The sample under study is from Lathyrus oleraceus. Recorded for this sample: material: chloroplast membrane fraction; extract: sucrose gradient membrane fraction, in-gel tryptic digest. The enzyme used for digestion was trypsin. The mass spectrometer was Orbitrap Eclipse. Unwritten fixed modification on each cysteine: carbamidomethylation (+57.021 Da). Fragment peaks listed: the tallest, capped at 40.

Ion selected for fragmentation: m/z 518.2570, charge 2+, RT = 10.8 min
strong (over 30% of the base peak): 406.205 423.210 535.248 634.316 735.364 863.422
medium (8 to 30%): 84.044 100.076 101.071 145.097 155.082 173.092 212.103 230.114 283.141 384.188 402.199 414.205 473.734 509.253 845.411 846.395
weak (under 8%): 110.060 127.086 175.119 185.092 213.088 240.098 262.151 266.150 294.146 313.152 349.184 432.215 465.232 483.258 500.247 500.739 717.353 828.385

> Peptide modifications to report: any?
No modification to report.

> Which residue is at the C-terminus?
Arginine (R).

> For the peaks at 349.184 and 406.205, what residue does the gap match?
The gap comes to 57.021. The residue that fits is glycine (G), residue mass 57.021.

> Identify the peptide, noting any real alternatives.
ATQTVEGSSR - 0.99

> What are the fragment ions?
84.044 = immonium E-H2O | 101.071 = immonium Q | 145.097 = a2 | 155.082 = b2-H2O | 173.092 = b2 | 175.119 = y1 | 212.103 = internal TQ-H2O | 230.114 = internal TQ | 262.151 = y2 | 283.141 = b3-H2O | 349.184 = y3 | 384.188 = b4-H2O | 402.199 = b4 | 406.205 = y4 | 423.210 = y8-H2O++ | 432.215 = y8++ | 473.734 = y9-H2O++ | 483.258 = b5-H2O | 509.253 = parent-H2O++ | 535.248 = y5 | 634.316 = y6 | 717.353 = y7-H2O | 735.364 = y7 | 845.411 = y8-H2O | 846.395 = y8-NH3 | 863.422 = y8

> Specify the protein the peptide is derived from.
Cytochrome b/b6 N-terminal region profile domain-containing protein (KIW84_013918, A0A9D5BLB2, Pisum sativum), residues 2 to 11; number of other genes with the same peptide: 1.